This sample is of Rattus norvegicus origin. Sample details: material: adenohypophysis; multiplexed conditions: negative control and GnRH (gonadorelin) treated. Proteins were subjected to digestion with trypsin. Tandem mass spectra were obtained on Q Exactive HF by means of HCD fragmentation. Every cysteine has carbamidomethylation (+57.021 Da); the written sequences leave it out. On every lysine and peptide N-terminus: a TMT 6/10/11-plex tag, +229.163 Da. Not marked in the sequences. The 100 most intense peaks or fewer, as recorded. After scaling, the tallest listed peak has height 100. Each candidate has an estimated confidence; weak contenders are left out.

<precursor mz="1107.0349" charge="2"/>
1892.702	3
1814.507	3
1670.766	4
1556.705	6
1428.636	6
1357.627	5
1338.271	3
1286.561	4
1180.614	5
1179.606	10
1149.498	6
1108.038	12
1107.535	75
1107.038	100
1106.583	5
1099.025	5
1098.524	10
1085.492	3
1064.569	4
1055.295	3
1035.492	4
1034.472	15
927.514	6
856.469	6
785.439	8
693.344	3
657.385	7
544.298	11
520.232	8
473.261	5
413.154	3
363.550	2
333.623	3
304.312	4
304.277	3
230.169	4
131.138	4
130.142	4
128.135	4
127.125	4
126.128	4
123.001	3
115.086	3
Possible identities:
1) NEAIQAAHDSVAQEGQCR, near certain
Matched intensity: 85%; Backbone bonds with an ion: 9 of 17; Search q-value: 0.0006; Organism: Rattus norvegicus; Measured neutral mass: 2212.055 Da; Order taken from the database: N1-E2, S10-E14, G15-R18
Peak identities: 126.128 is tag reporter | 127.125 is tag reporter | 128.135 is tag reporter | 130.142 is tag reporter | 131.138 is tag reporter | 230.169 is tag ion | 473.261 is b2 | 520.232 is y4 | 544.298 is b3 | 657.385 is b4 | 785.439 is b5 | 856.469 is b6 | 927.514 is b7 | 1034.472 is y9 | 1064.569 is b8 | 1098.524 is precursor-NH3++ | 1099.025 is precursor-NH3++ M+1 | 1107.038 is precursor++ | 1107.535 is precursor++ M+1 | 1108.038 is precursor++ M+2 | 1149.498 is y10 | 1179.606 is b9 | 1180.614 is b9 M+1 | 1286.561 is y11 | 1428.636 is y13 | 1556.705 is y14